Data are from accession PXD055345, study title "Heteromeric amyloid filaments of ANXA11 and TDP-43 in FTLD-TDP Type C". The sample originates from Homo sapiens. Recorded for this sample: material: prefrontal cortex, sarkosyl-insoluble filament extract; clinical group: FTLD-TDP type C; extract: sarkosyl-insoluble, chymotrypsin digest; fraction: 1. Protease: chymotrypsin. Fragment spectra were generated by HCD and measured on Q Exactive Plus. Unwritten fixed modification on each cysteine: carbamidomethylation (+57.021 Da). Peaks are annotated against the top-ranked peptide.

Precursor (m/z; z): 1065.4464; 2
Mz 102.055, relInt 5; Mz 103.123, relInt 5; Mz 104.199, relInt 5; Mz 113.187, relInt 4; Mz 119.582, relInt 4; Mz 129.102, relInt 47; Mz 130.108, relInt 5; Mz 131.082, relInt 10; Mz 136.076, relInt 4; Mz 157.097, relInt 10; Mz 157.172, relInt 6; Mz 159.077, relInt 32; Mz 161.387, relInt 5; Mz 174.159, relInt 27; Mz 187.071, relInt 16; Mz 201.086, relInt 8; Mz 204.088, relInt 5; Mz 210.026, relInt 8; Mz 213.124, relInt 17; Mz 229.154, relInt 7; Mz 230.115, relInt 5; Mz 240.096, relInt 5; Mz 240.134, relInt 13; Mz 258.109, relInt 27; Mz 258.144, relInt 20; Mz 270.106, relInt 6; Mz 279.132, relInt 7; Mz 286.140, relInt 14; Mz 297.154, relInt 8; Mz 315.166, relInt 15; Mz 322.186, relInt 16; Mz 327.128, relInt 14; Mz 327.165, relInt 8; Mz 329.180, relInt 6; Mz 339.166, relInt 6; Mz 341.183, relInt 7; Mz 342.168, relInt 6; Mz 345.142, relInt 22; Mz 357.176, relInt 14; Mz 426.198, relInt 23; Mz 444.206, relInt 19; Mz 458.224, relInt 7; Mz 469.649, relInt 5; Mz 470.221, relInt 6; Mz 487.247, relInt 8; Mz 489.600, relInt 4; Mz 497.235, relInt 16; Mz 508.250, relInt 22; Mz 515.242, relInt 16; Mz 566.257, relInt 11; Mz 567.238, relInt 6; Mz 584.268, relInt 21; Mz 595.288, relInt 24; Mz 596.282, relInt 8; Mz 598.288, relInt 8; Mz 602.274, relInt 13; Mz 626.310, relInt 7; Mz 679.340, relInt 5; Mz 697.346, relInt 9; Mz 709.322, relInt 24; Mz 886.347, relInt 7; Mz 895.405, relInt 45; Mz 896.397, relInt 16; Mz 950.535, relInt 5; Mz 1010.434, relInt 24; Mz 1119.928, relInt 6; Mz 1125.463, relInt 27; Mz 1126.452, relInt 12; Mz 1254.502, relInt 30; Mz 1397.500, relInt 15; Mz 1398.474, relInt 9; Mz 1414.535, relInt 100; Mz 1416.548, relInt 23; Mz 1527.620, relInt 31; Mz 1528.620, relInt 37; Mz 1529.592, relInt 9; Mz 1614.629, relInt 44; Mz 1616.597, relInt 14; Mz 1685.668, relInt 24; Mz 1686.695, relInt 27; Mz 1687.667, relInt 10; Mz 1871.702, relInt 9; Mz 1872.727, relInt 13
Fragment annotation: 102.055 is E immonium, 131.082 is a2, 159.077 is b2, 240.096 is int. GEA-H2O, 240.134 is b3-H2O, 258.109 is int. GEA, 258.144 is b3, 286.140 is int. VGE, 297.154 is b4-H2O, 315.166 is b4, 322.186 is y2, 345.142 is int. GEAS, 357.176 is int. AVGE, 426.198 is b5-H2O, 444.206 is b5, 487.247 is a6, 497.235 is b6-H2O, 508.250 is y4, 515.242 is b6, 584.268 is b7-H2O, 595.288 is y5, 602.274 is b7, 697.346 is b8-H2O, 896.397 is y7, 1126.452 is y9, 1397.500 is y11-H2O, 1398.474 is y11-NH3, 1528.620 is y12, 1686.695 is y14, 1872.727 is y16
Possible identities:
  SAVGEASICEDDDWSGERF: strong
Mods: only the fixed ones
Elemental formula: C88H128N24O36S
Explained intensity: 40%
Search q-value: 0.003
Protein: Immunoglobulin mu heavy chain (P0DOX6)
Precursor neutral mass: 2128.878 Da